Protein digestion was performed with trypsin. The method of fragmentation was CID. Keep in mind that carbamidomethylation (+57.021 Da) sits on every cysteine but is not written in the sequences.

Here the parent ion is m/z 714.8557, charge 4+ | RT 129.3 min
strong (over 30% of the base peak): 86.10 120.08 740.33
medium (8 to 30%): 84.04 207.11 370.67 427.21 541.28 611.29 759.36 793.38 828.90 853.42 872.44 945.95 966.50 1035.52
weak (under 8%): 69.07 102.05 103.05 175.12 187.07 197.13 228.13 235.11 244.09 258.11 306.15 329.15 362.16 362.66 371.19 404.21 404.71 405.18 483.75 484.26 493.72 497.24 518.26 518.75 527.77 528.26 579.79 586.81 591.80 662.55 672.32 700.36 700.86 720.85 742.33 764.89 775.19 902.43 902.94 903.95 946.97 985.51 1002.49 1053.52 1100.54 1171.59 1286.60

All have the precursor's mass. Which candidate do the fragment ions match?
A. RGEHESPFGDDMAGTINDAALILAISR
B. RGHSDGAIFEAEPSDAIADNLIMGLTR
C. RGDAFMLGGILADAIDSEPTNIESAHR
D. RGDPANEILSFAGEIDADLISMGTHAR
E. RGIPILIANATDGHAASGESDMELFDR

D (RGDPANEILSFAGEIDADLISMGTHAR). Matched ions (b and y): 1 for A, 1 for B, 2 for C, 28 for D and 2 for E.

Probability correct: 0.99
Matched peaks:
| m/z | ion |
|---|---|
| 84.04 | immonium E-18 |
| 86.10 | immonium L/I |
| 102.05 | immonium E |
| 120.08 | immonium F |
| 175.12 | y1 |
| 187.07 | GE internal |
| 207.11 | SF-28 internal |
| 235.11 | SF internal |
| 258.11 | AGE internal |
| 306.15 | b6(2+) |
| 329.15 | b3 |
| 362.16 | b7-17(2+) |
| 370.67 | b7(2+) |
| 405.18 | FAGE internal |
| 427.21 | b8(2+) |
| 483.75 | b9(2+) |
| 484.26 | y4 |
| 497.24 | b5 |
| 518.26 | b10-18(2+) |
| 518.75 | b10-17(2+) |
| 541.28 | y5 |
| 591.80 | b11-18(2+) |
| 611.29 | b6 |
| 672.32 | y6 |
| 700.36 | y13(2+) |
| 700.86 | y13(2+) M+1 |
| 720.85 | b14-17(2+) |
| 740.33 | b7 |
| 742.33 | y7-17 |
| 759.36 | y7 |
| 764.89 | y14(2+) |
| 793.38 | y15(2+) |
| 828.90 | y16(2+) |
| 853.42 | b8 |
| 872.44 | y8 |
| 902.43 | y17(2+) |
| 902.94 | y17(2+) M+1 |
| 945.95 | y18(2+) |
| 966.50 | b9 |
| 985.51 | y9 |
| 1002.49 | y19(2+) |
| 1035.52 | b10-18 |
| 1053.52 | b10 |
| 1100.54 | y10 |
| 1171.59 | y11 |
| 1286.60 | y12 |